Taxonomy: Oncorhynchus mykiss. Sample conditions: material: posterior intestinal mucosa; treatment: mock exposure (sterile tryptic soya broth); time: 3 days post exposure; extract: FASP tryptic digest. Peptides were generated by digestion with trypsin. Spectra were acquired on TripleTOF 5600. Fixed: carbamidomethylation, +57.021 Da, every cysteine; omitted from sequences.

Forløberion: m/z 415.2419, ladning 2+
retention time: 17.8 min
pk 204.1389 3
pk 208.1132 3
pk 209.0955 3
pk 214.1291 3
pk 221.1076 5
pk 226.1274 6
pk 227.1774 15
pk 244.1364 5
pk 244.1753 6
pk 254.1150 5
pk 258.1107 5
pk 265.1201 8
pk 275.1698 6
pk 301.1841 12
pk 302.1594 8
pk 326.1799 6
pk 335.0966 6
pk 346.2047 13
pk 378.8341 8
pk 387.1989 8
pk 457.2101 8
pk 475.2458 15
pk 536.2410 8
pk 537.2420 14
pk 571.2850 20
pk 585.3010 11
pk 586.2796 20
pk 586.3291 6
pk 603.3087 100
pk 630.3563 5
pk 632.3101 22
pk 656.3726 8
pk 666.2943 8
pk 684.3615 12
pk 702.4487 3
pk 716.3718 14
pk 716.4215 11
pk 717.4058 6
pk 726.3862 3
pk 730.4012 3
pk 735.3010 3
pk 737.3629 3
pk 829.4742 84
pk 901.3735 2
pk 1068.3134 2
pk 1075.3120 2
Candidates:
1. LIQEAAGK, good, 95%
Modified residues: none
Chemical formula: C36H64N10O12
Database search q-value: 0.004
Observed mass: 828.469 Da
Peak identities:
ion	m/z
y3	275.1698
y4	346.2047
y5	475.2458
y6	603.3087
y6^2	302.1594
b2	227.1774
y6-H2O	585.3010
y6-NH3	586.2796
parent	829.4742